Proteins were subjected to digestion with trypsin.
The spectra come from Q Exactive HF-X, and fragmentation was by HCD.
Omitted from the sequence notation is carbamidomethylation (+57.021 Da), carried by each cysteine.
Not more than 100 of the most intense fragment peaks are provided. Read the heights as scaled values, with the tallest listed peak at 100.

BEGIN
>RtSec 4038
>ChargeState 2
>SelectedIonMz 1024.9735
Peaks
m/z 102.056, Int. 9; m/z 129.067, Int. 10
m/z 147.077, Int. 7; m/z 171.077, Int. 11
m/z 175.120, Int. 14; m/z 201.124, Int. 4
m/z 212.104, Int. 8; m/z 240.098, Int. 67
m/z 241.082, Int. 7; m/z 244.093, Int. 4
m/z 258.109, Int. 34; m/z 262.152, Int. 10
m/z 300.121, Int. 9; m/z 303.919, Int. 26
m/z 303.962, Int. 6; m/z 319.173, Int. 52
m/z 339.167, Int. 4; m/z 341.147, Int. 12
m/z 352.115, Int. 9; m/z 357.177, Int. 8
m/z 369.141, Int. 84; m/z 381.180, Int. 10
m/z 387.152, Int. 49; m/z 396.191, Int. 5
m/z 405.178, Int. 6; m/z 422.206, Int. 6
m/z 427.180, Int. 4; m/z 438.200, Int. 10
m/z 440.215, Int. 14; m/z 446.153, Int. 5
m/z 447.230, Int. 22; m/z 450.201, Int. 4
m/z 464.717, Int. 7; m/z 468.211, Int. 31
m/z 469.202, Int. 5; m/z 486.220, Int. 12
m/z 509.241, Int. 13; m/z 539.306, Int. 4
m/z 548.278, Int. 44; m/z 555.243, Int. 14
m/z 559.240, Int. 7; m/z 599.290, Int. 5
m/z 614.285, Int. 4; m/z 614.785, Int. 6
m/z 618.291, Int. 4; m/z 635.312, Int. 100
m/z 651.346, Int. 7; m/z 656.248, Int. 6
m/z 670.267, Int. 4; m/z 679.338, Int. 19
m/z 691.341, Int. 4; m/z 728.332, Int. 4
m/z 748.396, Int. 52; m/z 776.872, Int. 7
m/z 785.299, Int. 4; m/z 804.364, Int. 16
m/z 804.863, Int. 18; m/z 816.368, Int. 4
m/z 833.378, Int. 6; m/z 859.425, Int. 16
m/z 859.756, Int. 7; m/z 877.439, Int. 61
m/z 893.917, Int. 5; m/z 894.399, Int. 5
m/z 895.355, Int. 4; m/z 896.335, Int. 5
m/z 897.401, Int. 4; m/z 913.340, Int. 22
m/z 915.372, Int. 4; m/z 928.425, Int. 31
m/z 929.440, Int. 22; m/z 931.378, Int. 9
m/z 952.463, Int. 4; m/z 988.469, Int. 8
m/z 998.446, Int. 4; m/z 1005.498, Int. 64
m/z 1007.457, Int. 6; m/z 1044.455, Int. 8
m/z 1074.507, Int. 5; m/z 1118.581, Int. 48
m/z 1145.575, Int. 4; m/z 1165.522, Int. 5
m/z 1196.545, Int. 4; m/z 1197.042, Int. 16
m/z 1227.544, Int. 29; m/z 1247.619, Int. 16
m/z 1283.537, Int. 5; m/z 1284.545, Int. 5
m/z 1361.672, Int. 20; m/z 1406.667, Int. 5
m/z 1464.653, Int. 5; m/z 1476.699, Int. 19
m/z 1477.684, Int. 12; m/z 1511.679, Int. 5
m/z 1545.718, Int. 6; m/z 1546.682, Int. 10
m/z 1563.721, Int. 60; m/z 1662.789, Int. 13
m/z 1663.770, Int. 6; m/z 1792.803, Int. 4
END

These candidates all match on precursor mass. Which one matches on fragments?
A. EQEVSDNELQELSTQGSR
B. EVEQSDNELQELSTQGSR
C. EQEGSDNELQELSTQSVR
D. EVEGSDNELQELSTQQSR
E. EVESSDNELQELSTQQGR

A, that is, EQEVSDNELQELSTQGSR. The b and y ions that match come to 20 for A, 17 for B, 4 for C, 2 for D and 1 for E.

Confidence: confident
Peak identities: 102.056 (a1+), 175.120 (y1+), 201.124 (int LS), 240.098 (b2-H2O+), 241.082 (b2-NH3+), 244.093 (int NE), 258.109 (b2+), 262.152 (y2+), 319.173 (y3+), 339.167 (int QEV-H2O), 357.177 (int QEV), 369.141 (b3-H2O+), 387.152 (b3+), 446.153 (int SDNE), 447.230 (y4+), 468.211 (b4-H2O+), 486.220 (b4+), 548.278 (y5+), 555.243 (b5-H2O+), 618.291 (y6-NH3+), 635.312 (y6+), 670.267 (b6-H2O+), 748.396 (y7+), 785.299 (b7-NH3+), 859.425 (y8-H2O+), 877.439 (y8+), 913.340 (b8-H2O+), 931.378 (b8+), 988.469 (y9-NH3+), 1005.498 (y9+), 1044.455 (b9+), 1118.581 (y10+), 1247.619 (y11+), 1283.537 (b11-H2O+), 1284.545 (b11-NH3+), 1361.672 (y12+), 1476.699 (y13+), 1545.718 (y14-H2O+), 1546.682 (y14-NH3+), 1563.721 (y14+), 1662.789 (y15+)